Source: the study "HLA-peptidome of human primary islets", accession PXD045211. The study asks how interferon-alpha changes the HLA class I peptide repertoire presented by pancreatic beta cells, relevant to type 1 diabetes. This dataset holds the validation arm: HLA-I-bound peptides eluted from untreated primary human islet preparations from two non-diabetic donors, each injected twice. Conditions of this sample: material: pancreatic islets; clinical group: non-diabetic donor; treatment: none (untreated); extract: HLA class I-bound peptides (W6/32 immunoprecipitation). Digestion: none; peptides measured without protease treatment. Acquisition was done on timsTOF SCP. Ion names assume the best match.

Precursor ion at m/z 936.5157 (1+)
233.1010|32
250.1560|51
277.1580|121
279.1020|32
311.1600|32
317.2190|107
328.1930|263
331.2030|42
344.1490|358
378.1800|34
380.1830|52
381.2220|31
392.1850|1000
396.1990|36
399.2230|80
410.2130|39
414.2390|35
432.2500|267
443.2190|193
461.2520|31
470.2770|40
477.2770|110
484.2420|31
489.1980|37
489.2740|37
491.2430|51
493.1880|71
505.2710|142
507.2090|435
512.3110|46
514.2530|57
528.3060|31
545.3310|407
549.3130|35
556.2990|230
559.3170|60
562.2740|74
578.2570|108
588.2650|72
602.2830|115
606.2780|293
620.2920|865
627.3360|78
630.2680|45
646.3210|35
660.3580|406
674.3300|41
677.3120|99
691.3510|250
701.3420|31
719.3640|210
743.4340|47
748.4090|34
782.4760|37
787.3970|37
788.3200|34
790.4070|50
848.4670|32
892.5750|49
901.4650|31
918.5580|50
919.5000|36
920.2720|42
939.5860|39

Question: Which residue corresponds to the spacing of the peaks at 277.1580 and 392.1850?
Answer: Spacing 115.0270 -> aspartate (D), residue mass 115.0269.

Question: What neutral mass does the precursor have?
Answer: The m/z less the proton mass (1.00728), all multiplied by 1, is 935.508 Da.

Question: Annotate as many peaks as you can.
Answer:
b2: 277.1580
int(YD): 279.1020
y3: 317.2190
int(IDV): 328.1930
int(DID): 344.1490
b3: 392.1850
int(IDVA): 399.2230
y4-H2O: 414.2390
y4: 432.2500
int(DIDV): 443.2190
a4: 477.2770
b4: 505.2710
int(YDID): 507.2090
y5-NH3: 528.3060
y5: 545.3310
b5-H2O: 602.2830
b5: 620.2920
y6: 660.3580
b6-H2O: 701.3420
b6: 719.3640
b7: 790.4070
prec-NH3: 919.5000

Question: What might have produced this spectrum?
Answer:
* LYDIDVAK - 0.90
* LYDLDLGK - 0.05

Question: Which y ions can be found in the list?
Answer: y3, y4, y5 and y6.

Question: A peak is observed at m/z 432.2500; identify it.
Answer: mz=432.2500; ion=y4; description=the last 4 residues (DVAK), charge 1+